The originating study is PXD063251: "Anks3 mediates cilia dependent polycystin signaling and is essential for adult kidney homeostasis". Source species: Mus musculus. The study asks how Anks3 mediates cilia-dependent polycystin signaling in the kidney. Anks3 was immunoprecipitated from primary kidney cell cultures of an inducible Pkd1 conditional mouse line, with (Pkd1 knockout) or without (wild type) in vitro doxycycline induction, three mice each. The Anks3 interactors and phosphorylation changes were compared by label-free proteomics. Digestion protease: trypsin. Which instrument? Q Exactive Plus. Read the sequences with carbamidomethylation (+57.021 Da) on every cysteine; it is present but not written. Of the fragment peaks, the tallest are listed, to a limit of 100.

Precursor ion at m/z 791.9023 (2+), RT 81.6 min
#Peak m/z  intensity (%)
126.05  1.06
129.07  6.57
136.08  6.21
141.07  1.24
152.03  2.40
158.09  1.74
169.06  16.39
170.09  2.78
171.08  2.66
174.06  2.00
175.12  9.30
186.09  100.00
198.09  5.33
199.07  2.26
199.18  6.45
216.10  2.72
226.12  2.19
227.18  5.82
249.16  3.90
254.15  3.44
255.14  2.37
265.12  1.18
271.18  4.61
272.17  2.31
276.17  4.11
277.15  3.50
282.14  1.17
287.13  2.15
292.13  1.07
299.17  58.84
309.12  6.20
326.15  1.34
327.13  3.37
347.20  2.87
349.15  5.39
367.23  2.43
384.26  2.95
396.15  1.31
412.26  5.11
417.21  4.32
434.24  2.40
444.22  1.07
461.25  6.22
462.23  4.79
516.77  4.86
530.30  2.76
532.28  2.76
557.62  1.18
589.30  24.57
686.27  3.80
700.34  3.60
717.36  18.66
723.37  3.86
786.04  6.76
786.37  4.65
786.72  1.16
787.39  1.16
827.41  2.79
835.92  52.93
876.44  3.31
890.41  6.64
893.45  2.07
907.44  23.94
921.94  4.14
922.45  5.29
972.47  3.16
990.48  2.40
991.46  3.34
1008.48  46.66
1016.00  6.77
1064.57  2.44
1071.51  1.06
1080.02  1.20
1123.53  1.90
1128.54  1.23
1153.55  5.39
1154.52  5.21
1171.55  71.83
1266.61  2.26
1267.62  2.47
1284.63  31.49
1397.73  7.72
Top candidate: GQIIYTW(+3.99)QGANATR
Confidence in the match: 90%
Precursor error: +0.1 ppm | Explained intensity: 74% | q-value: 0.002 | Taxon: Mus musculus | Measured neutral mass: 1581.790 Da | Order not fixed by the main ion series: G1-Q2
Marked peaks: 129.07 -> internal-GA | 136.08 -> Imm-Y | 158.09 -> a2 | 169.06 -> b2-17 | 175.12 -> y1 | 186.09 -> b2 | 199.18 -> internal-II-28 | 227.18 -> internal-II | 249.16 -> internal-IY-28 | 265.12 -> internal-YT | 271.18 -> a3 | 276.17 -> y2 | 277.15 -> internal-IY | 282.14 -> b3-17 | 287.13 -> internal-NAT | 292.13 -> internal-TW(+3.99) | 299.17 -> b3 | 347.20 -> y3 | 384.26 -> a4 | 412.26 -> b4 | 444.22 -> y4-17 | 461.25 -> y4 | 532.28 -> y5 | 589.30 -> y6 | 700.34 -> y7-17 | 717.36 -> y7 | 890.41 -> y8-17 | 907.44 -> y8 | 990.48 -> y9-18 | 991.46 -> y9-17 | 1008.48 -> y9 | 1153.55 -> y10-18 | 1154.52 -> y10-17 | 1171.55 -> y10 | 1266.61 -> y11-18 | 1267.62 -> y11-18 isotope | 1284.63 -> y11 | 1397.73 -> y12